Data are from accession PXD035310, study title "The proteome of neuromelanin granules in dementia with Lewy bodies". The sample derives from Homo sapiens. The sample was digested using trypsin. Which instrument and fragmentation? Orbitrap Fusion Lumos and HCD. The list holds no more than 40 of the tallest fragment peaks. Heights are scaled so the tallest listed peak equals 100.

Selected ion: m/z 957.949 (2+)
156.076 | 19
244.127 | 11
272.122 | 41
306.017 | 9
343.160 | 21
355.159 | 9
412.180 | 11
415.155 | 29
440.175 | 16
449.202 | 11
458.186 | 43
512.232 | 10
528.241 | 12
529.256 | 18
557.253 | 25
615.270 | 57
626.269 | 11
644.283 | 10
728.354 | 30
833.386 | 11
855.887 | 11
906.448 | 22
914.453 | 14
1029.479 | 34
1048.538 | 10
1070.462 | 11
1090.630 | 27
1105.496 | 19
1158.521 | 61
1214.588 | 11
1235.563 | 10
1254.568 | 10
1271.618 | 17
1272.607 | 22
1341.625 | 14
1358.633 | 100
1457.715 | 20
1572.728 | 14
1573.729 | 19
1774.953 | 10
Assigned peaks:
| m/z | ion |
|---|---|
| 156.08 | y1 +H |
| 415.16 | y4 +SGD |
| 528.24 | y5 +L |
| 615.27 | y6 +S |
| 728.35 | y7 +I |
| 914.45 | y9 +SV |
| 1029.48 | y10 +D |
| 1158.52 | y11 +E |
| 1358.63 | y13 +SI |
| 1457.72 | y14 +V |
| 1572.73 | y15 +D |
| 272.12 | b3 +DGV |
| 343.16 | b4 +A |
| 458.19 | b5 +D |
| 557.25 | b6 +V |
| 644.28 | b7 +S |
| 440.18 | b5-H2O |
| 626.27 | b7-H2O |
| 1070.46 | b11-H2O |
| 244.13 | a3 |
| 529.26 | a6 |
| 1573.73 | y15 M+1 |
Match: DGVADVSIEDSVISLSGDH [secure]
Formula: C79H127N21O34 | Calculated mass: 1913.8854 Da | Backbone bonds with an ion: 13 of 18 | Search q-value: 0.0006 | Protein: Superoxide dismutase [Cu-Zn] (SOD1, P00441) | Position in protein: 93-111 | Protein's organism: Homo sapiens | Order not fixed by the main ion series: D1-V3, S11-V12, S16-D18